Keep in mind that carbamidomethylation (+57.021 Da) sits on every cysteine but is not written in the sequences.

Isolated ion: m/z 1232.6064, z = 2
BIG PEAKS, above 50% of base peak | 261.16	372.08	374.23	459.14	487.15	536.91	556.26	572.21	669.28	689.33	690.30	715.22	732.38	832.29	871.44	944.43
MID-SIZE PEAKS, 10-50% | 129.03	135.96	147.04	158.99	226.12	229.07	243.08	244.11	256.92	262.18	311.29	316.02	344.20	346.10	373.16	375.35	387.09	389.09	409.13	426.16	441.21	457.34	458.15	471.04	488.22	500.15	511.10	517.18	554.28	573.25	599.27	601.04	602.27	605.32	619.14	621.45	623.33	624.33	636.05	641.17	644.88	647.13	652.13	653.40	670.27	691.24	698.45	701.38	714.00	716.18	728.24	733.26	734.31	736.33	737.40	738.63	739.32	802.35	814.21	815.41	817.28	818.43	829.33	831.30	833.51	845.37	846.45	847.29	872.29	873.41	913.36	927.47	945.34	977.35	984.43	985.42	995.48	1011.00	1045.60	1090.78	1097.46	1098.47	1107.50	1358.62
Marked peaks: 135.96 imm. Y | 147.04 y1 | 243.08 y2-H2O | 261.16 y2 | 374.23 y3 | 457.34 b4 | 554.28 b5-H2O | 572.21 b5 | 602.27 y5 | 689.33 y6 | 715.22 b6-NH3 | 716.18 b6-NH3 iso1 | 732.38 b6 | 802.35 y7 | 845.37 b7 | 944.43 b8 | 945.34 b8 iso1 | 1107.50 b9
Assignment: ISQQDCIVYPSENQLSDIINK
Confidence: confident, 99%
Not ruled out: none
Chemical formula: C105H170N28O38S | Calculated monoisotopic mass: 2463.1952 Da | Error: +1.3 ppm | Bonds covered: 12 of 20 | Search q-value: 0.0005 | From protein: Transaminated amino acid decarboxylase (ARO10, Q06408) | Position in protein: 226-246 | Protein's organism: Saccharomyces cerevisiae | Neutral mass: 2463.198 Da | Order taken from the database: I1-Q4, P10-Q14, D17-I18

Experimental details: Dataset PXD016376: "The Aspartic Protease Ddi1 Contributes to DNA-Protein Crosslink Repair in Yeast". The sample under study is from Saccharomyces cerevisiae. Conditions of this sample: material: chromatin fraction. The protein sample was treated with trypsin for digestion. Spectra were acquired by HCD fragmentation; the instrument was Orbitrap Fusion. Fragment m/z values are accurate only to about 0.5.